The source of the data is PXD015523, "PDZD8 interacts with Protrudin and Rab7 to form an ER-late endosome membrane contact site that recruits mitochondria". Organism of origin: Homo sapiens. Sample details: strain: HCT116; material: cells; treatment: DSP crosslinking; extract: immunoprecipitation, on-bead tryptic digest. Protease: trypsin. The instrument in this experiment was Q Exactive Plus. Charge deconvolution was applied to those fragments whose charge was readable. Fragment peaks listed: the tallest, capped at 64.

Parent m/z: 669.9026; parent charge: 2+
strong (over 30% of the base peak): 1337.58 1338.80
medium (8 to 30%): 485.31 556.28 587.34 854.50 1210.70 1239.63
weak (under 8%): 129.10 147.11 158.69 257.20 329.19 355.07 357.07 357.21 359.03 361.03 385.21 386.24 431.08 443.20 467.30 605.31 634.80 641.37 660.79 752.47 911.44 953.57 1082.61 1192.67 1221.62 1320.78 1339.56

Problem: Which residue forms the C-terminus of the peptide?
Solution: K, lysine.

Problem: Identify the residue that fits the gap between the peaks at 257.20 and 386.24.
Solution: Gap of 129.04 observed, consistent with residue mass 129.04 for glutamate (E).

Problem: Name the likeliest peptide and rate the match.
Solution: KKEVPAVPETLK, confident, 99%

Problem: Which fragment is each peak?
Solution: 147.11 y(1) | 587.34 y(5) | 854.50 y(8) | 953.57 y(9) | 1082.61 y(10) | 1210.70 y(11) | 257.20 b(2) | 386.24 b(3) | 485.31 b(4) | 752.47 b(7) | 129.10 y(1)-H2O | 467.30 b(4)-H2O | 1338.80 p | 357.21 internal KEV

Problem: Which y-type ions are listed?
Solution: y1, y5, y8, y9, y10 and y11.